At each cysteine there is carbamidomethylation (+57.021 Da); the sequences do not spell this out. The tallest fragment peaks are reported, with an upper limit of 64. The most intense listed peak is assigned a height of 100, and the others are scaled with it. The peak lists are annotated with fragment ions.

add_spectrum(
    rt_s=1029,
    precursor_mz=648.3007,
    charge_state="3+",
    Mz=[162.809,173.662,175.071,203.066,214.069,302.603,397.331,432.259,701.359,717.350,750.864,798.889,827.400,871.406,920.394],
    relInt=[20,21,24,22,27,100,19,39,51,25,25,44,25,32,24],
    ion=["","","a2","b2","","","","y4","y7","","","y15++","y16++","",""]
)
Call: SDSGPNGDRQEVGPDGSIR
Confidence: 0.90
PTMs: none
Formula: C76H123N27O33
Precursor error: +1.3 ppm
Share of listed intensity explained: 41%
Source protein: RNB domain-containing protein (ASPBRDRAFT_53918, A0A1L9UQA1)
Taxon: Aspergillus brasiliensis
Observed mass: 1941.880 Da
Stretches of unproven order: S1-D2, P5-V12, G13-D15, G16-R19

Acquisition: Taxonomy: Aspergillus brasiliensis CBS 101740. Digestion of the proteins employed trypsin. Instrument used: Q Exactive HF.